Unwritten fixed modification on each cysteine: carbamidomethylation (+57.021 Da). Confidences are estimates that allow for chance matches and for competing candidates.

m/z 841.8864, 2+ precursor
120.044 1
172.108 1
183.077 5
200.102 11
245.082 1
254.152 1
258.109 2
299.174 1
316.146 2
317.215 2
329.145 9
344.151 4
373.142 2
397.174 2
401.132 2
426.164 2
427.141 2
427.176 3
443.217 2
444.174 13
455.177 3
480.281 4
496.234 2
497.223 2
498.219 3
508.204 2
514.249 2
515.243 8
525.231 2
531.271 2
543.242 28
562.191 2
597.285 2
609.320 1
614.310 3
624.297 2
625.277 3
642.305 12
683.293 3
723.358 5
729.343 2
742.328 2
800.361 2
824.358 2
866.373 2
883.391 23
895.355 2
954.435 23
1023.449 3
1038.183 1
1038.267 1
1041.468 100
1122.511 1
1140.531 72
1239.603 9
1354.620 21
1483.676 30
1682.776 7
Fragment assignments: y3 +GIK at 317.215, y4 +Y at 480.281, y5 +E at 609.320, y6 +N at 723.358, y7 +C at 883.391, y8 +A at 954.435, y9 +S at 1041.468, y10 +V at 1140.531, y11 +V at 1239.603, y12 +D at 1354.620, y13 +E at 1483.676, y13++ at 742.328, b2 +AQ at 200.102, b3 +E at 329.145, b4 +D at 444.174, b5 +V at 543.242, b6 +V at 642.305, b7 +S at 729.343, y7-NH3 at 866.373, y9-H2O at 1023.449, y10-H2O at 1122.511, b2-NH3 at 183.077, b4-H2O at 426.164, b4-NH3 at 427.141, b5-H2O at 525.231, b6-H2O at 624.297, b6-NH3 at 625.277, a2 at 172.108, a5 at 515.243, a6 at 614.310, internal QE at 258.109
Proposed sequence: AQEDVVSACNEYGIK
Est. probability: 0.99
PTMs: only the fixed ones
Calculated monoisotopic mass: 1681.7618 Da
Error: -2.1 ppm
Backbone bonds with an ion: 11 of 14
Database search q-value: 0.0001
Observed mass: 1681.758 Da
Residues whose order the peaks leave open: A1-Q2, G13-K15

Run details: Source organism: Actinidia chinensis. Experimental condition: material: extracellular vesicles from pollen; treatment: germinated pollen; medium: germination medium (10% sucrose, boric acid, calcium nitrate). Digestion protease: trypsin. What were the spectra measured on? TripleTOF 6600.